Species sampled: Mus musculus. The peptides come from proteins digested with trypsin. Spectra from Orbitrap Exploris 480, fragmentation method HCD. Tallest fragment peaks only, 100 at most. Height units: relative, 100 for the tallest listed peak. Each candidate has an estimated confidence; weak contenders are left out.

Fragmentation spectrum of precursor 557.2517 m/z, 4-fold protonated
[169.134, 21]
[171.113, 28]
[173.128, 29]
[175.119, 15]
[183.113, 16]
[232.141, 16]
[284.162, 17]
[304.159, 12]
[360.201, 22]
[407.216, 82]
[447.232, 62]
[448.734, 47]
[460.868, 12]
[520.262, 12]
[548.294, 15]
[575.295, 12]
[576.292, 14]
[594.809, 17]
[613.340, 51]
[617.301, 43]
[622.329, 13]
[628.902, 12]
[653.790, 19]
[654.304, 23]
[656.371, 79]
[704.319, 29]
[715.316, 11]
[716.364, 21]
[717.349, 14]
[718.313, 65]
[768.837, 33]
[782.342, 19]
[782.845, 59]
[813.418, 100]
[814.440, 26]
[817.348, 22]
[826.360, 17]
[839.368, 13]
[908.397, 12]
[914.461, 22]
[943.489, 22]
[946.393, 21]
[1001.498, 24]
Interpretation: ARQEFEERMEEESQSQGR (fairly confident, 90%)
Formula: C88H140N30O36S
Explained intensity: 25%
Backbone bonds with an ion: 8 of 17
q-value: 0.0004
Protein: Structural maintenance of chromosomes protein 1A (Smc1a, Q9CU62)
Position in protein: 346-363
Neutral mass: 2224.978 Da
Order not shown by the fragments: A1-E10
Identified fragments:
175.119,y1
232.141,y2
360.201,y3
447.232,y4
575.295,y5
653.790,b10 2+
718.313,b11 2+
782.845,b12 2+
817.348,b13-H2O 2+
826.360,b13 2+